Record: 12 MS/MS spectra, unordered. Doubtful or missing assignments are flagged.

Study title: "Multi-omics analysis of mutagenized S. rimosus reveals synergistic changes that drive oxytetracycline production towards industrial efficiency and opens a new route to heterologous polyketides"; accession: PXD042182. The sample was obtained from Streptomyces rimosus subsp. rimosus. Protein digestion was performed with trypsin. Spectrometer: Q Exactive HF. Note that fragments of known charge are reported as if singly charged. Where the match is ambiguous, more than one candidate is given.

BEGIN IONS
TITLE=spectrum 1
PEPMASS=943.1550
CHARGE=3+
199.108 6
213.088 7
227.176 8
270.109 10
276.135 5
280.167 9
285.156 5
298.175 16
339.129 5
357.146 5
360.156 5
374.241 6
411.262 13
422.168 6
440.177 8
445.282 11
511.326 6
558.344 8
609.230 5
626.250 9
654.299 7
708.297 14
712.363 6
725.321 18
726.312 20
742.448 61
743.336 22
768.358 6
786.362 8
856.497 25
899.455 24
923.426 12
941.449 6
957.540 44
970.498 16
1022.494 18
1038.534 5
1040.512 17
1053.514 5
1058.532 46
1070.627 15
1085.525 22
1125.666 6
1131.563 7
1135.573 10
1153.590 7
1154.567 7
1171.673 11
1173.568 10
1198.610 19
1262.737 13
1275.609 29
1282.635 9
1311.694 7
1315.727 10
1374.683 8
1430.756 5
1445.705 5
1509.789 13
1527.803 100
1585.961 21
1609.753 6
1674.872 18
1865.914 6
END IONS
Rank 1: AN(deam)GGNQTVPTVLFPDGSTLTNPSLAQVK
Certainty: 0.80
Other candidates: ANGGN(deam)QTVPTVLFPDGSTLTNPSLAQVK (0.10)
Same sequence; the site is what is uncertain.
Fragment assignments (best match): y15 at 1527.803, y7 at 742.448, y9 at 957.540, y8 at 856.497, b8 at 743.336, b8-NH3 at 726.312, b11-H2O at 1022.494, y16 at 1674.872, b8-H2O at 725.321, b11 at 1040.512, TVP internal at 298.175, y10 at 1070.627, y15-H2O at 1509.789, PTVL internal at 411.262, b10-H2O at 923.426, y11 at 1171.673, y4 at 445.282, y13 at 1315.727, b12-H2O at 1135.573, PDG internal at 270.109, TVP-H2O internal at 280.167, b7-H2O at 626.250, PD internal at 213.088, b12 at 1153.590, y3 at 374.241, PT internal at 199.108, y14 at 1430.756, FPD internal at 360.156

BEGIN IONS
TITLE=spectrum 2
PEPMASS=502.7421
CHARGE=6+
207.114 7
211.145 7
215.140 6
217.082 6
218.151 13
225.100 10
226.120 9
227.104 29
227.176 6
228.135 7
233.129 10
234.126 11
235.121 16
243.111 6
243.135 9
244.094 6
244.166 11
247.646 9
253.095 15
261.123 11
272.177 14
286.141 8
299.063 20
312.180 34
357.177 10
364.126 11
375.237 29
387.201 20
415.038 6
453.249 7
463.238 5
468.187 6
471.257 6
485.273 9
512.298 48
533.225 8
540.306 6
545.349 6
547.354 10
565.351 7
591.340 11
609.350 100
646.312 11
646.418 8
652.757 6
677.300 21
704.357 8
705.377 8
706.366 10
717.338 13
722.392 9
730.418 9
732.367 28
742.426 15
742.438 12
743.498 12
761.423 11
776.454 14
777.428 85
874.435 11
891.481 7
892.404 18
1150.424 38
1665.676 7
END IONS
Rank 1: QDHN(deam)GFSHQDPGFVDHILNKDPHTVR
Certainty: 0.55
Other candidates: anything else (0.45)
Fragment assignments: y5 at 609.350, y4 at 512.298, b10-NH3 at 1150.424, y3 at 375.237, y5-H2O at 591.340, b3-NH3 at 364.126, y6-H2O at 706.366, y4-H2O++ at 247.646, b15-NH3 at 1665.676, b12-NH3++ at 652.757, y9++ at 540.306, b2 at 244.094, LNKD internal at 471.257, SHQD internal at 468.187

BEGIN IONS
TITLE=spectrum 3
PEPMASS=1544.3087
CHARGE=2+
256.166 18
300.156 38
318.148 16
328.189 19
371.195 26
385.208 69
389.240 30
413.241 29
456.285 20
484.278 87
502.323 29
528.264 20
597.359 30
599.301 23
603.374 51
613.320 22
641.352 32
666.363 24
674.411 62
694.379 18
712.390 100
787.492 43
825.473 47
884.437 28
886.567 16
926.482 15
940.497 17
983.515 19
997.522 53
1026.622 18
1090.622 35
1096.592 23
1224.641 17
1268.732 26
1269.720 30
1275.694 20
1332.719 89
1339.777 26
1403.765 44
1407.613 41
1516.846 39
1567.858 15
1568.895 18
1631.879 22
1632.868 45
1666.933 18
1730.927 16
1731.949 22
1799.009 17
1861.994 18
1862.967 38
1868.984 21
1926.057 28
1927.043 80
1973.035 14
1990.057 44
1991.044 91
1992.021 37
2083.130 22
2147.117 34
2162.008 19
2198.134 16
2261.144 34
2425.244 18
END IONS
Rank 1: AIAEVLDLDGVGAMVDIAGGQGM(ox)VLATLLEK with an M+2 precursor
Certainty: 0.99
Modifications: oxidation on M23; Intensity explained: 64%; Bond coverage: 23 of 30
Fragment assignments: b7 at 712.390, y20 iso1 at 1991.044, y13 at 1332.719, b5 at 484.278, b4 at 385.208, y6 at 674.411, b10 at 997.522, y5 at 603.374, b8 at 825.473, y14 at 1403.765, y20 at 1990.057, y7 at 787.492, y15 at 1516.846, AEV internal at 300.156, y10 at 1090.622, y23 at 2261.144, b6 at 597.359, y3 at 389.240, IAEV internal at 413.241, y4 at 502.323, y13-CH4SO at 1268.732, b11 at 1096.592, y16 at 1631.879, y12 at 1275.694, a5 at 456.285, VLD internal at 328.189, y10-CH4SO at 1026.622, b7-H2O at 694.379, y18 at 1861.994, y17-CH4SO at 1666.933, b3 at 256.166, b13 at 1224.641, b9 at 940.497, y17 at 1730.927, y8 at 886.567, y20-NH3 at 1973.035

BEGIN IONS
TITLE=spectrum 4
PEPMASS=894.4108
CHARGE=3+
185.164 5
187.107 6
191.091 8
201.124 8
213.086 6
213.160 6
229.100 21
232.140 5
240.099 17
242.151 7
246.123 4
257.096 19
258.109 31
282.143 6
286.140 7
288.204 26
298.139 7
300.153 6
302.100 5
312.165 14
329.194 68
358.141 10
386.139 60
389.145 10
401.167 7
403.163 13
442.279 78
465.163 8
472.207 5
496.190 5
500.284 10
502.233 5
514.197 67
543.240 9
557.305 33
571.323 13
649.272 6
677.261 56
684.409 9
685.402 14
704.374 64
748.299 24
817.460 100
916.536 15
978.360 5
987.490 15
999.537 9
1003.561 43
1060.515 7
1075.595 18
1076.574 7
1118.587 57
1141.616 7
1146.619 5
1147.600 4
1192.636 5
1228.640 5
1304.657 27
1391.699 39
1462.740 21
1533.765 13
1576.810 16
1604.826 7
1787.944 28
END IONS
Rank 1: C(pyrocam)LEQYADDVAAASWDSVIFDLPGR
Certainty: 0.75
Other candidates: anything else (0.25)
Fragment assignments: y7 at 817.460, y4 at 442.279, y3 at 329.194, b4 at 514.197, y6 at 704.374, b3 at 386.139, y10 at 1118.587, b5 at 677.261, y9 at 1003.561, y12 at 1391.699, y5 at 557.305, EQ internal at 258.109, y11 at 1304.657, b6 at 748.299, a2 at 229.100, y13 at 1462.740, b2 at 257.096, EQ-H2O internal at 240.099, y8 at 916.536, y3-NH3 at 312.165, y14 at 1533.765, SWD internal at 389.145, a3 at 358.141, YADD internal at 465.163, VAA internal at 242.151, DVA internal at 286.140, ADDV internal at 401.167, y15 at 1604.826, VI internal at 213.160, SV internal at 187.107, ADD internal at 302.100, VI-CO internal at 185.164, y2 at 232.140, b4-H2O at 496.190, b8 at 978.360

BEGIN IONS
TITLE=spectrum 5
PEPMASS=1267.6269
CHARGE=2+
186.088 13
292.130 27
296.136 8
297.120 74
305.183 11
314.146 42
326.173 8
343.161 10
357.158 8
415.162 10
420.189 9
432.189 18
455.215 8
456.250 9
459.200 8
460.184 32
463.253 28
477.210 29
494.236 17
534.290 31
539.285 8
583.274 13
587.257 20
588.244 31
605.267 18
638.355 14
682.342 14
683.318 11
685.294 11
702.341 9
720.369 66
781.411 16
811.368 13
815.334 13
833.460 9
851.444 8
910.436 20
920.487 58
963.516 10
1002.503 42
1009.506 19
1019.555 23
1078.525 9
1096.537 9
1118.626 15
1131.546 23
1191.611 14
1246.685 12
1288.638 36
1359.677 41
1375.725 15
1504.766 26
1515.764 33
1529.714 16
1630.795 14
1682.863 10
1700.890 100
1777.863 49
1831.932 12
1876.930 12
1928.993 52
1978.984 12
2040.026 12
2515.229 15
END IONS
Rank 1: QGQYQPMPVEEQVVSIWAGTTGK with an M+1 precursor
Certainty: 0.99
Modifications: none; Intensity explained: 62%; Bond coverage: 17 of 22
Fragment assignments: y16 at 1700.890, b3-NH3 at 297.120, y7 at 720.369, y9 at 920.487, y18 at 1928.993, b3 at 314.146, b4-NH3 at 460.184, y6 at 534.290, b5-NH3 at 588.244, b4 at 477.210, y5 at 463.253, QY internal at 292.130, y14 at 1504.766, y10 at 1019.555, b5-H2O at 587.257, b5 at 605.267, y11 at 1118.626, y13 at 1375.725, PVEEQV internal at 682.342, b2 at 186.088, PVEEQ internal at 583.274, y17 at 1831.932, y12 at 1246.685, y19-NH3 at 2040.026, y3 at 305.183, b6-NH3 at 685.294, EQVV internal at 456.250, QYQ internal at 420.189, y8 at 833.460, PVEE internal at 455.215, b4-H2O at 459.200, QPM internal at 357.158, b3-H2O at 296.136, PVE internal at 326.173

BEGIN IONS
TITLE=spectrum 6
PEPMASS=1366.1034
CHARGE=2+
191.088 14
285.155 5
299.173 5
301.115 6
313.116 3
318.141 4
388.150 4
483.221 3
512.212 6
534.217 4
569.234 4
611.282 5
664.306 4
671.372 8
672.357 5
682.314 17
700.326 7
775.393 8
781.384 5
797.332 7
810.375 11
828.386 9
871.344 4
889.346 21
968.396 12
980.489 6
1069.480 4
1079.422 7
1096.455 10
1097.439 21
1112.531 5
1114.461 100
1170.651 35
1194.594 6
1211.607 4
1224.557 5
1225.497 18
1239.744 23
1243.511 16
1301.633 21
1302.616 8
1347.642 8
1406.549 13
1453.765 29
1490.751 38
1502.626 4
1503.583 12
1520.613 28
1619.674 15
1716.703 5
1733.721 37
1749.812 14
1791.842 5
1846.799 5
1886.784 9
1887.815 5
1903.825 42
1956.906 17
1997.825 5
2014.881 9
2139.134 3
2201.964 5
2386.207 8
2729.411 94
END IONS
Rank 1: GAAGN(deam)GTGLQGLNVNYEPQHSMSEGNQ
Certainty: 0.90
Modifications: deamidation on N5; Intensity explained: 53%; Bond coverage: 13 of 26
Fragment assignments: y10 at 1114.461, y17 at 1903.825, y15 at 1733.721, y13 at 1520.613, y10-NH3 at 1097.439, y8 at 889.346, y11-H2O at 1225.497, b9-H2O at 682.314, y11 at 1243.511, y14 at 1619.674, y12 at 1406.549, y13-NH3 at 1503.583, b10-H2O at 810.375, y10-H2O at 1096.455, b10 at 828.386, y17-NH3 at 1886.784, y18-NH3 at 2014.881, b9 at 700.326, b7-H2O at 512.212, y3-NH3 at 301.115, b12-H2O at 980.489, GLN internal at 285.155, y15-NH3 at 1716.703, GLQ internal at 299.173, b13 at 1112.531, y16 at 1846.799, y20 at 2201.964, b14 at 1211.607, y5 at 534.217, b8-H2O at 569.234, y8-H2O at 871.344, y3 at 318.141

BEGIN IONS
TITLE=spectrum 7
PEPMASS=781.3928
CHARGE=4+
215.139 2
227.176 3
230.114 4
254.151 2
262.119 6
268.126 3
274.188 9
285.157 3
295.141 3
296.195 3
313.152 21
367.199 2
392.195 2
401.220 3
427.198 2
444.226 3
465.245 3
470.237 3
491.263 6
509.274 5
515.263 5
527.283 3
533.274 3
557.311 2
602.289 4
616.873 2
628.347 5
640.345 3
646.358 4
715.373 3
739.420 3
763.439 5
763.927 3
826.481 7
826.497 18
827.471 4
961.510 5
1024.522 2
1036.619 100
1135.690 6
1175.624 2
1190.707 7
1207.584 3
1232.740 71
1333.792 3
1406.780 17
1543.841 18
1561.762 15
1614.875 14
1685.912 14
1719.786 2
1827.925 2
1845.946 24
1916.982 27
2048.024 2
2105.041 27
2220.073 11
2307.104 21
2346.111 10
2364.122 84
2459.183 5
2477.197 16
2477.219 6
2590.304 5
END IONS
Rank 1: GGFASLLLGSN(deam)GMAC(cam)AAHSEGPVVVVPRPDR
Certainty: 0.95
Modifications: deamidation on N11 and carbamidomethylation on C15; Intensity explained: 50%; Bond coverage: 16 of 30
Fragment assignments: y23 at 2364.122, y20 at 2105.041, y18 at 1916.982, y17 at 1845.946, y22 at 2307.104, y14 at 1543.841, y13 at 1406.780, y24 at 2477.197, y15 at 1614.875, y16 at 1685.912, y21 at 2220.073, y23-H2O at 2346.111, y11 at 1190.707, b3 at 262.119, y25 at 2590.304, b7-H2O at 628.347, b6-H2O at 515.263, y24-H2O at 2459.183, b7 at 646.358, LL internal at 227.176, b6 at 533.274, PVV internal at 296.195, y6 at 739.420, y17-H2O at 1827.925, GPV internal at 254.151, y19 at 2048.024, y19++ at 1024.522

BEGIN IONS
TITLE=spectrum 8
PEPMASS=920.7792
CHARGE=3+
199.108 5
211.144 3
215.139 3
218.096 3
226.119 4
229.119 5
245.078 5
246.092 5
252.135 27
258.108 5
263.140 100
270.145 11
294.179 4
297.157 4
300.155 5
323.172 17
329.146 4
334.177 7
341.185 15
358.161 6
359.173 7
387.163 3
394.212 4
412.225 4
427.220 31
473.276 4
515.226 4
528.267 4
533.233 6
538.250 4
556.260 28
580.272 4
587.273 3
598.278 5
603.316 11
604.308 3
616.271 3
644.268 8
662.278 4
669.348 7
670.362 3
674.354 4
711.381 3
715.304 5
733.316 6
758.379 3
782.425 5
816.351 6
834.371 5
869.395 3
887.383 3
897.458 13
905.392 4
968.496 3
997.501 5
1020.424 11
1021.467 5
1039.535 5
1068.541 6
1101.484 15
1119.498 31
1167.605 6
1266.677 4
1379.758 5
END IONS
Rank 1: EAGFQEATADVPTLDELIDAAPATAPF
Certainty: 0.90
Modifications: none; Intensity explained: 72%; Bond coverage: 12 of 26
Fragment assignments: y2 at 263.140, b11 at 1119.498, PTLD internal at 427.220, PTLDE internal at 556.260, PAT-H2O internal at 252.135, b11-H2O at 1101.484, APAT internal at 341.185, PAT internal at 270.145, b10 at 1020.424, y6 at 603.316, b6-H2O at 644.268, PTLDEL internal at 669.348, y3 at 334.177, b7 at 733.316, LDE internal at 358.161, b5 at 533.233, b8-H2O at 816.351, b7-H2O at 715.304, DE internal at 245.078, IDA internal at 300.155, LD internal at 229.119, b3 at 258.108, b8 at 834.371, PT internal at 199.108, b5-H2O at 515.226, b6 at 662.278, b9 at 905.392, QEA internal at 329.146, y7 at 674.354, TL internal at 215.139, b4-H2O at 387.163, b9-H2O at 887.383

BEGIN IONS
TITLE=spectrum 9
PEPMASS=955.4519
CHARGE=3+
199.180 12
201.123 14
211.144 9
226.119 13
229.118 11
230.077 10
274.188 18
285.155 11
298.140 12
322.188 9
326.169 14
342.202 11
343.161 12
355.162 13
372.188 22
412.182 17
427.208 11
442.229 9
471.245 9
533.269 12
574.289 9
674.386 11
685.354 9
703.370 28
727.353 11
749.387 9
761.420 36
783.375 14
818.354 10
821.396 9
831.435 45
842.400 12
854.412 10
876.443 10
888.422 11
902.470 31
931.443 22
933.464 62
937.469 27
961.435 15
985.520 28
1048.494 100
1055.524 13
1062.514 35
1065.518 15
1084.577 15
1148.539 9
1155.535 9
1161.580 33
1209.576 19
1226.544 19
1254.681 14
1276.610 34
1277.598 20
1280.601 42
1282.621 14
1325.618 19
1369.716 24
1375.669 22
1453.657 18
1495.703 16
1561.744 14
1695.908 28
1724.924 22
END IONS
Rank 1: ANVSPAENPQFFGEVDIDGDSGELTVR with an M+1 precursor
Certainty: 0.99
Modifications: none; Intensity explained: 38%; Bond coverage: 15 of 26
Fragment assignments: y10 at 1048.494, y9 at 933.464, y7 at 761.420, y12 at 1276.610, y11 at 1161.580, b4 at 372.188, y13 at 1375.669, y26+++ at 931.443, y2 at 274.188, PAEN internal at 412.182, b8 at 783.375, y15 at 1561.744, b4-NH3 at 355.162, PAE internal at 298.140, y6 at 674.386, b3 at 285.155, y8 at 876.443, b11 at 1155.535

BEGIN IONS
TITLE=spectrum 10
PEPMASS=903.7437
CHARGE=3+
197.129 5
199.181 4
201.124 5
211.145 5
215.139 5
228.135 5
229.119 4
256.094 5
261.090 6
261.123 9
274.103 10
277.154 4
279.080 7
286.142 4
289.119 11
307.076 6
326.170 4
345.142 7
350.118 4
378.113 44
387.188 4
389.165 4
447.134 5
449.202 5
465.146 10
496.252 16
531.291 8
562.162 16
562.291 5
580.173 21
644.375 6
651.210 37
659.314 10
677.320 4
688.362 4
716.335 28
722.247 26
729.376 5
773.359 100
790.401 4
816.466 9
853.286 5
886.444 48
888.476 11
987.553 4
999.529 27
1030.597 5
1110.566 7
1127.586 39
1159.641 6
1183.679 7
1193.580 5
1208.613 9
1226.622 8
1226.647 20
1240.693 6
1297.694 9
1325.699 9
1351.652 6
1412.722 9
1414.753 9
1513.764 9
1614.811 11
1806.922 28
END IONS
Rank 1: C(pyrocam)YASDAAMEITTDAVQLLGGYGYTR
Certainty: 0.75
Other candidates: anything else (0.25)
Fragment assignments: y7 at 773.359, y8 at 886.444, b3 at 378.113, y10 at 1127.586, b6 at 651.210, y6 at 716.335, y9 at 999.529, b7 at 722.247, b5 at 580.173, y11 at 1226.647, y4 at 496.252, b5-H2O at 562.162, y15 at 1614.811, y5 at 659.314, b4 at 465.146, ASD internal at 274.103, y12 at 1297.694, y13 at 1412.722, y14 at 1513.764, a2 at 279.080, y10-NH3 at 1110.566, ASDA internal at 345.142, ME internal at 261.090, b2 at 307.076, ASD-H2O internal at 256.094, b4-H2O at 447.134, VQ internal at 228.135, IT internal at 215.139, b8 at 853.286, IT-H2O internal at 197.129, TDAV internal at 387.188, DAV internal at 286.142, TTDA internal at 389.165, a3 at 350.118

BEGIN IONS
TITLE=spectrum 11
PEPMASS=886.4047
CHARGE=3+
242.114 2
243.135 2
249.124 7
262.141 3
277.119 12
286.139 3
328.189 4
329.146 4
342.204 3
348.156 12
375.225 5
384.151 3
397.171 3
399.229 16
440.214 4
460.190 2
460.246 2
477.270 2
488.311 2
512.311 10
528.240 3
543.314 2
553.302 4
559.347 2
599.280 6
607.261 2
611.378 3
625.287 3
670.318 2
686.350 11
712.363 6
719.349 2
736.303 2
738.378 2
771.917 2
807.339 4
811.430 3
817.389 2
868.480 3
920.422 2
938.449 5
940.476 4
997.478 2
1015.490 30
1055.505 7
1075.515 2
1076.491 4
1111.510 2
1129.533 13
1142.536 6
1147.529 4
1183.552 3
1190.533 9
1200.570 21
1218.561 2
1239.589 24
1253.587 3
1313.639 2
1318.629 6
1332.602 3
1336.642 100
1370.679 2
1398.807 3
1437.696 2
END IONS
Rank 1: FEAMQEALN(deam)GGATPPSDEVLAEHDK
Certainty: 0.90
Modifications: deamidation on N9; Intensity explained: 54%; Bond coverage: 17 of 24
Fragment assignments: y12 at 1336.642, y11 at 1239.589, b2 at 277.119, b3 at 348.156, a2 at 249.124, y9 at 1055.505, y6 at 712.363, y10 at 1142.536, y12-H2O at 1318.629, y5 at 599.280, b7 at 807.339, y8 at 940.476, QEA internal at 329.146, y4 at 528.240, y7 at 811.430, PPSDEV internal at 625.287, EVL internal at 342.204, LN(deam)G internal at 286.139, y2 at 262.141, PPSD internal at 397.171, y13 at 1437.696, b8 at 920.422, EAMQ internal at 460.190, b5 at 607.261, b6 at 736.303, y13++ at 719.349

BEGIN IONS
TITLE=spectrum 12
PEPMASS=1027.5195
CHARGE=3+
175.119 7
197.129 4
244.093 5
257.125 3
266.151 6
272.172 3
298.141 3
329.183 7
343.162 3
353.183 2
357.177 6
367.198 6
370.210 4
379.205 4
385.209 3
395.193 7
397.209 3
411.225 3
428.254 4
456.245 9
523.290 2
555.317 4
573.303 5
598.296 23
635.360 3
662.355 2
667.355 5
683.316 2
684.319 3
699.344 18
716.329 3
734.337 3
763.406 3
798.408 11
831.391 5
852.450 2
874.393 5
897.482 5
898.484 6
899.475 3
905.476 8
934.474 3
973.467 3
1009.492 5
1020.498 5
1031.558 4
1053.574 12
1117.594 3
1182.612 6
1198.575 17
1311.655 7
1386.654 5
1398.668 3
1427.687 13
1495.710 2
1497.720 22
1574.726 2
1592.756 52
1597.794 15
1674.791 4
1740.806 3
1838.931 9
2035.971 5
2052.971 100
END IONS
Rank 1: QQLPPAPPTTPSVTAPPAEPQVGEDAETPR with an M+2 precursor
Certainty: 0.90
Modifications: none; Intensity explained: 29%; Bond coverage: 13 of 29
Fragment assignments: y15 at 1592.756, y11 at 1198.575, PSVTA internal at 456.245, y1 at 175.119, PPAE internal at 395.193, PPA internal at 266.151, APPT internal at 367.198, y5 at 573.303, y8 at 874.393, b10 at 1031.558, b3 at 370.210, b6 at 635.360, y9 at 973.467, b2 at 257.125, TPSV internal at 385.209, PAE internal at 298.141, PPTT internal at 397.209, y2 at 272.172, y13 at 1398.668, y14 at 1495.710, b3-NH3 at 353.183